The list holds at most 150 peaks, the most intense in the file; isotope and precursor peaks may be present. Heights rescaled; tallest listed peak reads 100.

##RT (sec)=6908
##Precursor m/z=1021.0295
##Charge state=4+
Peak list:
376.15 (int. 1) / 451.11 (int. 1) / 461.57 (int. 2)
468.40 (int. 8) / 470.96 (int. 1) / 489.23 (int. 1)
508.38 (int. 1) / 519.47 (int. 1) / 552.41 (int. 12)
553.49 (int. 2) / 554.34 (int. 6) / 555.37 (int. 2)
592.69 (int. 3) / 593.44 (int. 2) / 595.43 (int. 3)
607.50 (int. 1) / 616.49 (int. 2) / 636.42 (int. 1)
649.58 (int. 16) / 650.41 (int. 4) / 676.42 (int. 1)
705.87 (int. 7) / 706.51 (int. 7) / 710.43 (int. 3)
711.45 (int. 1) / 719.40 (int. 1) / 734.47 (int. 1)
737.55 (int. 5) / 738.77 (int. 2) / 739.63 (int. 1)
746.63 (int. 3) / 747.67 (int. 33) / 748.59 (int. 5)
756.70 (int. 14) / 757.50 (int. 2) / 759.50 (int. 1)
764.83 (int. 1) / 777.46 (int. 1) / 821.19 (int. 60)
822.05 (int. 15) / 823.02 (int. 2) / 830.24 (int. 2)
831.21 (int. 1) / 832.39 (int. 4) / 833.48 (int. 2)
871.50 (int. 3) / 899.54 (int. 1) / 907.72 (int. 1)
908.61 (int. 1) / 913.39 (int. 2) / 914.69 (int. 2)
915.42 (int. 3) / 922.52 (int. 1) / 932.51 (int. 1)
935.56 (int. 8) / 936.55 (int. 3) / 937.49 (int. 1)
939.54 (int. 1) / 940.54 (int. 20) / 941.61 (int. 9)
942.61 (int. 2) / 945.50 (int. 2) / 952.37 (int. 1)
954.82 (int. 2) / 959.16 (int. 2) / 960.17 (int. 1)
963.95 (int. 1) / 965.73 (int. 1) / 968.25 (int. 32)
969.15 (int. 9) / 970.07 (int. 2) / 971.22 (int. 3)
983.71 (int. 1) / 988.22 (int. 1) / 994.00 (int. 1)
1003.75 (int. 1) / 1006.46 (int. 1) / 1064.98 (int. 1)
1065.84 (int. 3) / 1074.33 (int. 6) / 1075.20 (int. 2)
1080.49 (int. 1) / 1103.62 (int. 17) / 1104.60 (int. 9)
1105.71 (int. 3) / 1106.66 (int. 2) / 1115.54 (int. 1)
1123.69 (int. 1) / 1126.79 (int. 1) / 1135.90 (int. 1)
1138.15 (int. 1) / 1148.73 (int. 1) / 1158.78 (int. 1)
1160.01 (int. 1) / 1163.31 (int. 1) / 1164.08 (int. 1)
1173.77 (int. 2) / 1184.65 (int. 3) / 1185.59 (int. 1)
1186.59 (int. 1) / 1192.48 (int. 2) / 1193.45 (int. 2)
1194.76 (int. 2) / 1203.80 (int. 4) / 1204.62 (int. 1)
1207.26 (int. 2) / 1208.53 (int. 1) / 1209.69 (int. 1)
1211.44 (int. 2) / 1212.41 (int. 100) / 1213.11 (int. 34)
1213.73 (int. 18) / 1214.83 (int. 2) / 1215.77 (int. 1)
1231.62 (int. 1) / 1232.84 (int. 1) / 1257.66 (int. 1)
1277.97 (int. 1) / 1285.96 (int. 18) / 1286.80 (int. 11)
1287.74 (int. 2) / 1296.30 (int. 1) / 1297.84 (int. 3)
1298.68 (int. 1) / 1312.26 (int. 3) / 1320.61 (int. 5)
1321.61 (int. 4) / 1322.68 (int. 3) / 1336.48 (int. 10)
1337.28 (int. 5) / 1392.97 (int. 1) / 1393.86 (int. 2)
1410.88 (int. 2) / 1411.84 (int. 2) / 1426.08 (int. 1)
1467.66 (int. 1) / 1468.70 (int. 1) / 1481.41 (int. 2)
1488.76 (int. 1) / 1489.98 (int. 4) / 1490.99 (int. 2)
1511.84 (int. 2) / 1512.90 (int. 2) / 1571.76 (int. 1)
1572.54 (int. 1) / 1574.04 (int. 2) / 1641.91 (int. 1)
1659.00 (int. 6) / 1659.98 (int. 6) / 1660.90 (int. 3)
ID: (tmtpro)-LGSNTYPFLLTFPDYLPC(cam)SVM(ox)LQPAPQDSGK(tmtpro) (confidence 0.99)
Modified residues: a TMTpro tag on the N-terminus, carbamidomethylation on C18, oxidation on M21 and a TMTpro tag on K31 | Error: +0.4 ppm | Backbone bonds with an ion: 13 of 30 | From protein: S-arrestin (SAG, P10523) | Residues: 115-145 | Taxon: Homo sapiens | Order taken from the database: L1-Y6, P7-F8, P13-L16, P17-V20, M21-L22, P24-A25, P26-Q27, S29-K31
Fragment matches: 595.43 (y3), 710.43 (y4), 935.56 (y6), 468.40 (y6++), 1103.62 (y8), 552.41 (y8++), 616.49 (y9++), 746.63 (y11++), 968.25 (y15++), 1212.41 (y19++), 1285.96 (y20++), 1336.48 (y21++), 940.54 (b6), 1184.65 (b8), 1297.84 (b9), 649.58 (b9++), 1410.88 (b10), 1511.84 (b11), 756.70 (b11++), 1659.00 (b12), 1074.33 (b16++), 1489.98 (b23++), 1213.73 (y9-H2O), 1393.86 (b10-NH3), 711.45 (y4 M+1), 936.55 (y6 M+1), 941.61 (b6 M+1), 1104.60 (y8 M+1), 1185.59 (b8 M+1), 1214.83 (y9-H2O M+1), 1298.68 (b9 M+1), 1411.84 (b10 M+1), 1512.90 (b11 M+1)

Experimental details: The biological material was derived from Homo sapiens. Peptides were produced with trypsin as the protease. The peptide ions were fragmented by CID; the mass spectrometer was Orbitrap Eclipse. Low-resolution MS/MS; allow 0.5 m/z on fragment masses.